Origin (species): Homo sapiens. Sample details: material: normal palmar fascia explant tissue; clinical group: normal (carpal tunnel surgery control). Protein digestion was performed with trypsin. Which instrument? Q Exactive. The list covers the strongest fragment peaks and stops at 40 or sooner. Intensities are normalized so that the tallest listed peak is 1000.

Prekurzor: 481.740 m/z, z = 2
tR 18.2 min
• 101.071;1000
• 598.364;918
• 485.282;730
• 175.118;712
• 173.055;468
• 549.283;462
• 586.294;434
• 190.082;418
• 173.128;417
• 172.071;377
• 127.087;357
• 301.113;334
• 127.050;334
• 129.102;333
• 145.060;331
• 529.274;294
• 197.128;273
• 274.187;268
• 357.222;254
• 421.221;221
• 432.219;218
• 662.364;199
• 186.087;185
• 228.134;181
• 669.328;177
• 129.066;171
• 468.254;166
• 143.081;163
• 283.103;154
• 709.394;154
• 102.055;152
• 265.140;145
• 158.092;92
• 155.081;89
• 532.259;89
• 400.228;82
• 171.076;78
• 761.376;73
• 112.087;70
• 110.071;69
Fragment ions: y1 +R at 175.118; y2 +V at 274.187; y3 +M[Oxidation] at 421.221; y4 +Q at 549.283; y5 +L at 662.364; b2 +DG at 173.055; b3 +Q at 301.113; y1-17 at 158.092; y3-64 at 357.222; y4-64 at 485.282; y4-17 at 532.259; y5-64 at 598.364; b3-18 at 283.103; a2 at 145.060; Imm-Q at 101.071; Imm-R-17 at 112.087
Potential peptides:
- DGQLQM[Oxidation]VR: 99%
Share of listed intensity explained: 54%
Backbone bonds with an ion: 6 of 7
Protein: Tenascin-X (TNXB, P22105)
Species: Homo sapiens